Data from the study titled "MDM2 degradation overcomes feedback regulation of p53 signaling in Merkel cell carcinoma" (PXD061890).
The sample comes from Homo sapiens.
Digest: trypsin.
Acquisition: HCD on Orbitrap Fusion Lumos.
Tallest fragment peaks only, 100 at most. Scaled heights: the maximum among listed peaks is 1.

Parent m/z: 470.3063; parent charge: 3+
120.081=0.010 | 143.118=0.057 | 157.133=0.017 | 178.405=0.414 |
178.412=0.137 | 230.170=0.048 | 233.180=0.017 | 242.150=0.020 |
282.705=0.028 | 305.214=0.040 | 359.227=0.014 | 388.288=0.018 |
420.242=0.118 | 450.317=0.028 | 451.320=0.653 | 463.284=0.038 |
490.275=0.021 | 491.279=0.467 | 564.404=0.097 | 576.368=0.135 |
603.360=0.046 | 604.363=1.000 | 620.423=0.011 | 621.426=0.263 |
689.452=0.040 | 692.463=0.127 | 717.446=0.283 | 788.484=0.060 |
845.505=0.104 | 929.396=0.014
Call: [+304.2071]-DALLAGLK[+304.2071]
Conf.: high
PTMs: a TMTpro tag on the N-terminus and a TMTpro tag on K8
Precursor mass error: +1.7 ppm
Intensity explained: 80%
Bonds covered: 7 of 7
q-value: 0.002
Taxon: Homo sapiens
Assigned peaks: y1 451.320 | y2 564.404 | y2++ 282.705 | y3 621.426 | y4 692.463 | b1 420.242 | b2 491.279 | b3 604.363 | b4 717.446 | b5 788.484 | b6 845.505 | a2 463.284 | a3 576.368 | a4 689.452 | internal LAG 242.150 | tag ion 305.214